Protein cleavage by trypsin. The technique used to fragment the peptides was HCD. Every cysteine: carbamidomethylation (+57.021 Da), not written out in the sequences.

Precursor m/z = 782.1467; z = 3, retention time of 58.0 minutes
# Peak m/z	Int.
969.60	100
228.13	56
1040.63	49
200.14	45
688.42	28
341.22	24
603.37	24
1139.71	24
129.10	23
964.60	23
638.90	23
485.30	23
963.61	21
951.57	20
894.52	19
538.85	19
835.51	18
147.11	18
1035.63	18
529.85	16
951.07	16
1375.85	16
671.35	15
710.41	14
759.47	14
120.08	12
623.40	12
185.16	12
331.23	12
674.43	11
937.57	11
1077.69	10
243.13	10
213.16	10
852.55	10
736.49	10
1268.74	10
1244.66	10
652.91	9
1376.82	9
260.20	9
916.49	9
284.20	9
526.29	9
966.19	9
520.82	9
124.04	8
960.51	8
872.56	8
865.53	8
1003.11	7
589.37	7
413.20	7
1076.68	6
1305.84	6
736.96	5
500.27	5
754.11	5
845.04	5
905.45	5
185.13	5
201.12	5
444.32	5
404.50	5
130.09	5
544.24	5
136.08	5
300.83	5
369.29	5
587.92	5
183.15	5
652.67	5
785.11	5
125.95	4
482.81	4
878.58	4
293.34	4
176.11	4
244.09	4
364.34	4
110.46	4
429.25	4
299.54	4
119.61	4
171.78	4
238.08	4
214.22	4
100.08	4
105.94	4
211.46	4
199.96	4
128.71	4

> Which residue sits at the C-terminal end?
It is lysine (K).

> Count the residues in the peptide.
22 residues long.

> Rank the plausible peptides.
NLLPRVAAKLEVAPISDIIAIK [almost certain]

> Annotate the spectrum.
129.10 = y1-H2O, 130.09 = y1-NH3, 147.11 = y1, 185.13 = internal IA, 200.14 = a2, 201.12 = internal IS, 228.13 = b2, 243.13 = internal LE, 260.20 = y2, 331.23 = y3, 341.22 = b3, 413.20 = internal PISD, 444.32 = y4, 485.30 = y9++, 520.82 = y10++, 526.29 = internal PISDI, 529.85 = b10-H2O++, 538.85 = b10++, 603.37 = b11++, 623.40 = internal PRVAAK, 652.91 = b12++, 688.42 = b13++, 736.96 = b14++, 759.47 = y7, 835.51 = b8, 872.56 = y8, 894.52 = b17++, 951.07 = b18++, 963.61 = b9, 969.60 = y9, 1040.63 = y10, 1076.68 = b10, 1139.71 = y11, 1268.74 = y12, 1375.85 = b13

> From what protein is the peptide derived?
Electron transfer flavoprotein subunit alpha, mitochondrial (ETFA, P13804), residues 118 to 139.

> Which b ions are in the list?
b2, b3, b8, b9, b10, b11, b12, b13, b14, b17 and b18.

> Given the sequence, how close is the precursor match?
Computed m/z 782.1491, giving -3.0 ppm error.